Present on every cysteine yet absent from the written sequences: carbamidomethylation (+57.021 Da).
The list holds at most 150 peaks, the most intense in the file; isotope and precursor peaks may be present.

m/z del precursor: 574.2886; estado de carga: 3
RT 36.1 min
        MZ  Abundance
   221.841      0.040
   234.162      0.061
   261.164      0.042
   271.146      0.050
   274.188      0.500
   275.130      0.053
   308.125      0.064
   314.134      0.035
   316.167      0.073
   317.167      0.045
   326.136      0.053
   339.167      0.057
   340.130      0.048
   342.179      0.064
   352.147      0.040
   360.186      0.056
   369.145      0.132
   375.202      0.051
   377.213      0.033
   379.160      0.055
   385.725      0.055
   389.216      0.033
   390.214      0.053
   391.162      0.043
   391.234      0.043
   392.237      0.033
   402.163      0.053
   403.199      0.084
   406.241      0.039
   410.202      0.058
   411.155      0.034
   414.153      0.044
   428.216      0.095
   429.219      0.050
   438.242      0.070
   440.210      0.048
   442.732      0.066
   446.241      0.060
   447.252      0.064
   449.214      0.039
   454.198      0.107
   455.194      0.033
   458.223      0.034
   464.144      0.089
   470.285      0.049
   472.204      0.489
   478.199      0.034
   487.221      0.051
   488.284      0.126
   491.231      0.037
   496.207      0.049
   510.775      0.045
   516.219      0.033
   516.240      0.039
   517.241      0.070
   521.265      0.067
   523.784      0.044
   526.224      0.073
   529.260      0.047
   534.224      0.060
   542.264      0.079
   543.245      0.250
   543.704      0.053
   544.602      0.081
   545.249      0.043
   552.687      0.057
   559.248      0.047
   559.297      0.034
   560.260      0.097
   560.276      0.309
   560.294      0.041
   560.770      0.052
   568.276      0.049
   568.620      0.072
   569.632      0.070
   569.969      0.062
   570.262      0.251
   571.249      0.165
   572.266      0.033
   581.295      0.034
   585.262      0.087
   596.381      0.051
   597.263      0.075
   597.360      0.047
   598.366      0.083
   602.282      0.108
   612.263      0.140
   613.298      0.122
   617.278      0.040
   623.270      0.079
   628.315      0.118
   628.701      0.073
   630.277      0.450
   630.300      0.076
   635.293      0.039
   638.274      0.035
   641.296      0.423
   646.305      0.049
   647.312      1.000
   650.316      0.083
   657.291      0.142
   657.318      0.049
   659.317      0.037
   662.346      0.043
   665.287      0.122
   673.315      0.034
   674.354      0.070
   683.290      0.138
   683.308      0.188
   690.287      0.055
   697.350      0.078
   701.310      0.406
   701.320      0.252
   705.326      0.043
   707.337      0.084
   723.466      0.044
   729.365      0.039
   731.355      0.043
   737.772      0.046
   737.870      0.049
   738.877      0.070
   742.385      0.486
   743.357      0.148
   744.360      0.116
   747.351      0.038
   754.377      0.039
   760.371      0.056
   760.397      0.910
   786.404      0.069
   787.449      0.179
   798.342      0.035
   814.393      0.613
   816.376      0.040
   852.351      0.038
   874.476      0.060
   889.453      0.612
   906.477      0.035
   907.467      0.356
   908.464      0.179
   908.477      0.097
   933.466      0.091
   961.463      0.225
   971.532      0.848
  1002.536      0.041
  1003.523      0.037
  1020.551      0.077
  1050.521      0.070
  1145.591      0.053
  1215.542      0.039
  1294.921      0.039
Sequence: APTSADSALFLSNGDVR (confidence 99%)
Mods: none; Calculated mass: 1719.8428 Da; Precursor mass error: +0.7 ppm; Explained intensity: 49%; Bonds covered: 11 of 16; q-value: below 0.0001; Protein match: TonB-dependent receptor (CCNA_02910, A0A0H3CBS1); Protein positions: 273-289; Organism: Caulobacter vibrioides; Precursor neutral mass: 1719.844 Da
Peak labels: y2 (274.188) | b4-H2O (339.167) | y3 (389.216) | b5-H2O (410.202) | b5 (428.216) | b5 iso1 (429.219) | y4 (446.241) | PTSAD internal (472.204) | y9++ (510.775) | y5-H2O (542.264) | b6 (543.245) | y5 (560.276) | prec-NH3+++ (568.620) | y11-NH3++ (581.295) | a7 (602.282) | b7-H2O (612.263) | b7 (630.277) | y6 (647.312) | a8 (673.315) | b8-H2O (683.308) | b8 (701.310) | y7-H2O (742.385) | y7 (760.397) | a9 (786.404) | b9 (814.393) | y8-H2O (889.453) | y8 (907.467) | y8 iso1 (908.464) | y8 iso1 (908.477) | a10 (933.466) | b10 (961.463) | y9-H2O (1002.536) | y9-NH3 (1003.523) | y9 (1020.551)

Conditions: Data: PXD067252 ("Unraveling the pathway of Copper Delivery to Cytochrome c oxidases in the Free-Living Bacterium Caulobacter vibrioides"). The sample material stems from Caulobacter vibrioides NA1000. The sample: strain: NA1000; material: whole cells. Protein cleavage by trypsin. The instrument used was timsTOF Pro.